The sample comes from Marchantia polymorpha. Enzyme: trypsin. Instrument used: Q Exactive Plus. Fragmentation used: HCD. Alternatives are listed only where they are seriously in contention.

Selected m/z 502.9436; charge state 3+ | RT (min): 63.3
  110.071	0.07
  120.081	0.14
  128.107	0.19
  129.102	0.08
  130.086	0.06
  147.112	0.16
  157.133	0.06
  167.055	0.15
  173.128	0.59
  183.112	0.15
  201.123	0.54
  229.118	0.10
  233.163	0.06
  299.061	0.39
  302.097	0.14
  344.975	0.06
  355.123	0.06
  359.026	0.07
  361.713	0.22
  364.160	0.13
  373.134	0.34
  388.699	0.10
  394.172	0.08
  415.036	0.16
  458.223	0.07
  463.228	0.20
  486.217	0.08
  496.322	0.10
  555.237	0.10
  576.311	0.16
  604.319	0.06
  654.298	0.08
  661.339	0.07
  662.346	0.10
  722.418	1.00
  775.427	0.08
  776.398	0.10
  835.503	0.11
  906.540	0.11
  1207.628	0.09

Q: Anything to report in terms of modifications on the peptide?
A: Yes, report deamidation on N4.

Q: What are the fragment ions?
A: 147.112 is y1, 496.322 is y4, 722.418 is y6, 361.713 is y6++, 835.503 is y7, 906.540 is y8, 1207.628 is y11, 604.319 is y11++, 201.123 is b2, 129.102 is y1-H2O, 130.086 is y1-NH3, 183.112 is b2-H2O, 173.128 is a2, 302.097 is internal-N(deam)GE, 364.160 is internal-PEH, 373.134 is internal-N(deam)GEA, 463.228 is internal-PEHV, 576.311 is internal-PEHVI, 110.071 is immonium H

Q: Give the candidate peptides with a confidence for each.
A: VTVN(deam)GEAIPEHVIK (0.95)